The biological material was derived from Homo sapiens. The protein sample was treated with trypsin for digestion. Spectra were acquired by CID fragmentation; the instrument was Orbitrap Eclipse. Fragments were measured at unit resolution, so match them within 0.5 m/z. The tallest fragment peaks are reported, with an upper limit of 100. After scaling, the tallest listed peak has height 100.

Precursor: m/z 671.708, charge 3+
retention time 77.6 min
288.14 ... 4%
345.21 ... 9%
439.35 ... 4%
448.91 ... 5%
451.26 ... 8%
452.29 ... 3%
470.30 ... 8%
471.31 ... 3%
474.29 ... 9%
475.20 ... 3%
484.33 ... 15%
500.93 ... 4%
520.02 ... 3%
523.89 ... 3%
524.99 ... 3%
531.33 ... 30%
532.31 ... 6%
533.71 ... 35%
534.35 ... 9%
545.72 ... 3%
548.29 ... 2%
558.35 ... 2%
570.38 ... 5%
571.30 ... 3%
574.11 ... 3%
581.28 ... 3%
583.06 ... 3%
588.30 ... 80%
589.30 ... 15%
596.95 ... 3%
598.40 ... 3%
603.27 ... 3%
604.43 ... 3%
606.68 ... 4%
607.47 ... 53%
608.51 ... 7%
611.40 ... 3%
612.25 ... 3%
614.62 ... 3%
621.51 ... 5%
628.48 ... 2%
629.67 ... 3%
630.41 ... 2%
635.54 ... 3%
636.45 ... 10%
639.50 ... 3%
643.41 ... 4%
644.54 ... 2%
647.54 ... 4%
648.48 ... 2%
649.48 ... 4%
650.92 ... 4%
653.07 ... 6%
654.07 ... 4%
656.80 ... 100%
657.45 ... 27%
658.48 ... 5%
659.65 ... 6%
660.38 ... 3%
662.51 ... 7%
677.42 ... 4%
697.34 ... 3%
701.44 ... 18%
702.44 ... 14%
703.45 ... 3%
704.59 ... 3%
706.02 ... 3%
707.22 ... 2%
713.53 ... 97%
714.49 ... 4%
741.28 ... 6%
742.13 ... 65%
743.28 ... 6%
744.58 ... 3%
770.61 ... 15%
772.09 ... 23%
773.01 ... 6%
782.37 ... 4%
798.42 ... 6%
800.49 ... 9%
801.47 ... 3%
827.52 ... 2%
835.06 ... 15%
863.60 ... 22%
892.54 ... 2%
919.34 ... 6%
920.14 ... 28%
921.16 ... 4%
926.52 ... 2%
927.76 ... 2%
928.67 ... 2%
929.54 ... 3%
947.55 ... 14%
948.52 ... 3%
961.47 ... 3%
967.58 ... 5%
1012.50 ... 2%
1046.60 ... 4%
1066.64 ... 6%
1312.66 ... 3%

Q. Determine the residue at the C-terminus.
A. Arginine, written R.

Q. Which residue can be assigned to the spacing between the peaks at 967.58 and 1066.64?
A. The match is valine (V): gap 99.06, residue mass 99.07.

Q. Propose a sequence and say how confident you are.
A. {"[TMTpro]-GPPDAPGAVFVLGGEGLR": "99%"}

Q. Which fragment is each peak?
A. y2 (288.14) | y3 (345.21) | y4 (474.29) | y5 (531.33) | y6 (588.30) | y7 (701.44) | y8 (800.49) | y9 (947.55) | y10 (1046.60) | y10 2+ (523.89) | y13 2+ (636.45) | b8 (967.58) | b8 2+ (484.33) | b9 (1066.64) | b9 2+ (533.71) | b10 2+ (607.47) | b11 (1312.66) | b11 2+ (656.80) | b12 2+ (713.53) | b13 2+ (742.13) | b14 2+ (770.61) | b15 2+ (835.06) | b16 2+ (863.60) | b17 2+ (920.14) | y4 isotope (475.20) | y5 isotope (532.31) | y6 isotope (589.30) | y8 isotope (801.47) | y9 isotope (948.52)